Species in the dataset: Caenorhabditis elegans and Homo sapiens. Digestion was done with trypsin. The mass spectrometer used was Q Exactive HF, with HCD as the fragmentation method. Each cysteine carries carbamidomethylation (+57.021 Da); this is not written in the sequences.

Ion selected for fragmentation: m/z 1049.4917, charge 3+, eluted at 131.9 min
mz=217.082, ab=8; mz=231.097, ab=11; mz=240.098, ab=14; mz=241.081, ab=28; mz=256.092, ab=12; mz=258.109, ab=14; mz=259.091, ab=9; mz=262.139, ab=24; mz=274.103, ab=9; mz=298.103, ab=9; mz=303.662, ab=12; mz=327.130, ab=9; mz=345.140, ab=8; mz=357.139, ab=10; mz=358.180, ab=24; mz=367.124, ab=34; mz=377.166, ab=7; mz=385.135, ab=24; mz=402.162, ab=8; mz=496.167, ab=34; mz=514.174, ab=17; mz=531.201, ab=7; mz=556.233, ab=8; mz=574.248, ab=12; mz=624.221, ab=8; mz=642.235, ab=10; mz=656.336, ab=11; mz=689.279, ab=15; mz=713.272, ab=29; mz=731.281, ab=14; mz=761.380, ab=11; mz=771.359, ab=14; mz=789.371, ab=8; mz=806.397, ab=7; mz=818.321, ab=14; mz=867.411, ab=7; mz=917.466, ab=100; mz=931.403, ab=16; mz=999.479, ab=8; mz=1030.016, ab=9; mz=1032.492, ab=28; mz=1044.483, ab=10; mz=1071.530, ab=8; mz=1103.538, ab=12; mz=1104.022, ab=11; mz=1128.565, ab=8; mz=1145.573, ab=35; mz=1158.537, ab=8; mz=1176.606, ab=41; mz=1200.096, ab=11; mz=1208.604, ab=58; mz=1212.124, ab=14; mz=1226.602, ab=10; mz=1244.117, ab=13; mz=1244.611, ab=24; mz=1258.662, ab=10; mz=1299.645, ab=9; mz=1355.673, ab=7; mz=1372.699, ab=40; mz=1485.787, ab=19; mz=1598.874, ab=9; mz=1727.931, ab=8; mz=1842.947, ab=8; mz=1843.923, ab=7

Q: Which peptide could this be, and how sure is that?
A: EEGSEQAPLM[Oxidation]SEDELINIIDGVLRDDDK
Reliability: high

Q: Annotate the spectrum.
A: 917.466 [y8], 1208.604 [y21²⁺], 1176.606 [y21-CH4SO²⁺], 1372.699 [y12], 1145.573 [y10], 713.272 [b7-H2O], 241.081 [b2-H2O], 1032.492 [y9], 262.139 [y2], 385.135 [b4-H2O], 358.180 [internal-PLM[Oxidation]], 1244.611 [y22²⁺ isotope], 1485.787 [y13], 514.174 [b5-H2O], 689.279 [internal-PLM[Oxidation]SED], 258.109 [internal-EQ], 240.098 [internal-EQ-H2O], 1212.124 [y22-CH4SO²⁺], 731.281 [b7], 1244.117 [y22²⁺], 256.092 [internal-EGS-H2O], 1103.538 [y19²⁺], 761.380 [y6], 1200.096 [y21-NH3²⁺], 231.097 [a2], 1258.662 [y11], 642.235 [b6-H2O], 1030.016 [y18²⁺], 298.103 [b3-H2O], 259.091 [b2], 327.130 [internal-SEQ-H2O], 1598.874 [y14], 1299.645 [y23-NH3²⁺], 274.103 [internal-EGS], 217.082 [internal-SE], 345.140 [internal-SEQ], 1727.931 [y15], 1071.530 [y19-CH4SO²⁺], 1128.565 [y10-NH3], 402.162 [internal-GSEQ], 1842.947 [y16], 377.166 [y3], 1355.673 [y12-NH3]

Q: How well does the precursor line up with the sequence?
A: The deviation from the calculated m/z of 1049.4942 is -2.4 ppm.

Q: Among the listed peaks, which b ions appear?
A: b2 and b7.

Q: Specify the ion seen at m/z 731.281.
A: m/z 731.281 is b7: the first 7 residues (EEGSEQA), charge 1+.